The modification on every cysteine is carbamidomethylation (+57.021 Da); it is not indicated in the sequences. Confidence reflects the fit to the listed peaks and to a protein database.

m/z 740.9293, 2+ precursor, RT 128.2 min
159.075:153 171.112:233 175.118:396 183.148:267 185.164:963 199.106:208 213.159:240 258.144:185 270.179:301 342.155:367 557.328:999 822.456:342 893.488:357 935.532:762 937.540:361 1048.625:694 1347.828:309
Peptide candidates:
- LVGYLGALHPELAK (confidence 90%)
Elemental formula: C70H113N17O18 | Monoisotopic mass: 1479.8449 Da | Precursor mass error: -0.6 ppm | Organism: Pseudomonas aeruginosa | Order not fixed by the main ion series: L1-V2, G6-H9, P10-K14
Interpreted peaks: {"y5": 557.328, "a2": 185.164, "y9": 935.532, "y10": 1048.625, "b3": 270.179, "b2": 213.159, "int LG": 171.112}

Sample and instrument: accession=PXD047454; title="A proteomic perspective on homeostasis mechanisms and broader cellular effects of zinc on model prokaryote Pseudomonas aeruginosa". Sample source (organism): Pseudomonas aeruginosa PAO1. Cell pellets lysed in HEPES/SDS, benzonase, DTT/iodoacetamide, magnetic bead (SP3-like) clean-up, trypsin digestion; C18 nanoLC 240-min gradient on Q Exactive, DDA top10 and DIA 24 m/z windows. The sample: material: cells; medium: M9 minimal medium; time: 16 h (mid-log phase). Protein cleavage by trypsin. The mass spectrometer was Q Exactive.